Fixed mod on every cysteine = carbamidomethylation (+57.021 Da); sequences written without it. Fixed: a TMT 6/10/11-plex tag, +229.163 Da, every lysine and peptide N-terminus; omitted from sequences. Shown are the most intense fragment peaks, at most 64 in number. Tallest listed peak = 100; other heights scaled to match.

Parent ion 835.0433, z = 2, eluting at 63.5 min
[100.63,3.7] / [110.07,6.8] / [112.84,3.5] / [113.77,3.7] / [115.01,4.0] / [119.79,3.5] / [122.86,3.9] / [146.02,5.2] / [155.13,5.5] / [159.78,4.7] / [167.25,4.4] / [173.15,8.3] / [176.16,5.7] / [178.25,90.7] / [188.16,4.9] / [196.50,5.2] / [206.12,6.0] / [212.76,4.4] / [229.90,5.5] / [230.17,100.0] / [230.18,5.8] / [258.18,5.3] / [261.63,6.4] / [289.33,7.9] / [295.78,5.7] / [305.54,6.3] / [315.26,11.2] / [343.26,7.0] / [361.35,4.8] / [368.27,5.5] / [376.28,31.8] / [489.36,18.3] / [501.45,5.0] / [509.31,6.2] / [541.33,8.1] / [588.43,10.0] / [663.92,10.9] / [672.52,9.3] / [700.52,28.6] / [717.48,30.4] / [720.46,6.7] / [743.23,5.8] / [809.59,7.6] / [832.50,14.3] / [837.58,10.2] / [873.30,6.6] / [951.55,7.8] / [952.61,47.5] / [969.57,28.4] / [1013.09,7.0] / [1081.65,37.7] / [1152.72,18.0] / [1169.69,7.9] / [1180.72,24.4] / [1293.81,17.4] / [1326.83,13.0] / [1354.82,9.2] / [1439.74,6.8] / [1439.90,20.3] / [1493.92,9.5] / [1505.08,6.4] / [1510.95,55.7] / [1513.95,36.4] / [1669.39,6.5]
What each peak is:
110.07 → imm. H
230.17 → whole tag
315.26 → a(1)+
343.26 → b(1)+
376.28 → y(1)+
489.36 → y(2)+
541.33 → b(5)++
588.43 → y(3)+
663.92 → y(7)++
672.52 → a(2)+
700.52 → b(2)+
717.48 → y(4)+
809.59 → a(3)+
832.50 → y(5)+
837.58 → b(3)+
951.55 → y(6)-H2O+
952.61 → b(4)+
969.57 → y(6)+
1081.65 → b(5)+
1152.72 → a(6)+
1180.72 → b(6)+
1293.81 → b(7)+
1326.83 → y(7)+
Candidate sequences:
1. IKHDEVLK, 0.99
Molecular formula: C68[13C]12H136N15[15N]3O19; Precursor error: +10.6 ppm; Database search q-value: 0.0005; Source protein: Peptidase M16 domain protein (Dhaf_3667, B8FQZ7); Protein positions: 192-199; Taxon: Desulfitobacterium hafniense; Measured neutral mass: 1668.072 Da

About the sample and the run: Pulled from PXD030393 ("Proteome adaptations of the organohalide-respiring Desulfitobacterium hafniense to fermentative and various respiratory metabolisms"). Organism: Desulfitobacterium hafniense DCB-2. Recorded for this sample: strain: DCB-2; material: cells; extract: OFF-Gel peptide fraction; fraction: 09. Digestion of the proteins employed trypsin. Measured on Orbitrap Fusion Lumos (HCD).